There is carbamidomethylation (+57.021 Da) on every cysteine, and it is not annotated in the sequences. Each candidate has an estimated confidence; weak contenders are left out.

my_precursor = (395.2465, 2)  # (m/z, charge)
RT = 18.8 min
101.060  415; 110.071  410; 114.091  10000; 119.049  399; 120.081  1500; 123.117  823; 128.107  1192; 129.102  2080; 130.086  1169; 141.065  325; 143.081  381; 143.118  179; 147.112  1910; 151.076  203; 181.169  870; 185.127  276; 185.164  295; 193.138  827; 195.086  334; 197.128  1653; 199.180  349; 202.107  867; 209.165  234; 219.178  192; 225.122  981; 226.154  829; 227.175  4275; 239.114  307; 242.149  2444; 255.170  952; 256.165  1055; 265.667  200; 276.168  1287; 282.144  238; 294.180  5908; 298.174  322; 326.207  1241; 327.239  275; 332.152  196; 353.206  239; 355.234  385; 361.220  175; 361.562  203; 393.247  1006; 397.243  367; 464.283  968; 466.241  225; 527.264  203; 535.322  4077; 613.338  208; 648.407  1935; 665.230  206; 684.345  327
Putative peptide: [Acetyl]-VLAAVFK, probability 90%
Explained intensity: 75% | Bonds covered: 6 of 6 | Species: Dictyostelium discoideum | Precursor neutral mass: 788.478 Da | Stretches of unproven order: none
Peak assignments:
101.060  415 = ?; 110.071  410 = ?; 114.091  10000 = a1+; 119.049  399 = ?; 120.081  1500 = Imm-F; 123.117  823 = ?; 128.107  1192 = ?; 129.102  2080 = y1-H2O+; 130.086  1169 = y1-NH3+; 141.065  325 = ?; 143.081  381 = int AA; 143.118  179 = ?; 147.112  1910 = y1+; 151.076  203 = ?; 181.169  870 = ?; 185.127  276 = int LA; 185.164  295 = ?; 193.138  827 = ?; 195.086  334 = ?; 197.128  1653 = ?; 199.180  349 = ?; 202.107  867 = ?; 209.165  234 = ?; 219.178  192 = ?; 225.122  981 = ?; 226.154  829 = ?; 227.175  4275 = a2+; 239.114  307 = ?; 242.149  2444 = int AAV; 255.170  952 = b2+; 256.165  1055 = int LAA; 265.667  200 = ?; 276.168  1287 = y2-H2O+; 282.144  238 = ?; 294.180  5908 = y2+; 298.174  322 = ?; 326.207  1241 = b3+; 327.239  275 = ?; 332.152  196 = ?; 353.206  239 = ?; 355.234  385 = int LAAV; 361.220  175 = ?; 361.562  203 = ?; 393.247  1006 = y3+; 397.243  367 = b4+; 464.283  968 = y4+; 466.241  225 = ?; 527.264  203 = ?; 535.322  4077 = y5+; 613.338  208 = ?; 648.407  1935 = y6+; 665.230  206 = ?; 684.345  327 = ?

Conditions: Species listed for the study: Dictyostelium discoideum and Salmonella enterica subsp. enterica serovar Typhimurium str. 14028S. Conditions of this sample: fraction: gel slice 6. Digestion enzyme: trypsin. Recorded with HCD fragmentation (instrument: Q Exactive).